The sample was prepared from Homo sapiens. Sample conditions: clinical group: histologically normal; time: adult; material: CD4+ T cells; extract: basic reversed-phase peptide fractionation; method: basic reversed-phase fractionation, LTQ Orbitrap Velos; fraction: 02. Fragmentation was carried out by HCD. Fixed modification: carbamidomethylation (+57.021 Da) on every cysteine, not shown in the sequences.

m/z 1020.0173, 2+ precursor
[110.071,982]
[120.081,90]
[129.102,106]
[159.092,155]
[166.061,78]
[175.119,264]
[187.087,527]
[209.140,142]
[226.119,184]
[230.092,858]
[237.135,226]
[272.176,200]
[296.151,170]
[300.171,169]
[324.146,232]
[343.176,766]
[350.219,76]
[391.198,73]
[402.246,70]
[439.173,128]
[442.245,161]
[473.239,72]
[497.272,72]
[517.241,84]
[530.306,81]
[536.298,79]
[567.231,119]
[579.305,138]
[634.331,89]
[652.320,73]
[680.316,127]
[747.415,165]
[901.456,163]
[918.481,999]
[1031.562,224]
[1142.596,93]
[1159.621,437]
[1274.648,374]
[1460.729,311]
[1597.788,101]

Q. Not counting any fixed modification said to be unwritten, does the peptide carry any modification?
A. Yes, the peptide bears carbamylation on the N-terminus.

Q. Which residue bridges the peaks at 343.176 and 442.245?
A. The residue mass of valine (V) is 99.068, which matches the gap of 99.069.

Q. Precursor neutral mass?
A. Using (m/z − 1.00728) × 2, the mass is 2038.020 Da.

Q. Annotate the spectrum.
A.
- y1 +R, 175.119
- y3 +LN, 402.246
- y4 +Q, 530.306
- y7 +PQY, 918.481
- y8 +L, 1031.562
- y9 +Q, 1159.621
- y10 +D, 1274.648
- y11 +W, 1460.729
- y12 +H, 1597.788
- b1 +[Carbamyl]-W, 230.092
- b2 +I, 343.176
- b3 +V, 442.245
- b4 +H, 579.305
- y7-NH3, 901.456
- y9-NH3, 1142.596
- VH-CO internal, 209.140
- PQ internal, 226.119
- VH internal, 237.135
- HW-CO internal, 296.151
- HW internal, 324.146
- IVH internal, 350.219
- HWD internal, 439.173
- PQYQ internal, 517.241
- IVHW internal, 536.298
- HWDQ internal, 567.231
- imm. H, 110.071
- imm. W, 159.092

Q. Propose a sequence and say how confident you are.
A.
1. [Carbamyl]-WIVHWDQLPQYQLNR [99%]

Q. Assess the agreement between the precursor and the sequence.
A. theoretical_mz=1020.0159; error=+1.3 ppm.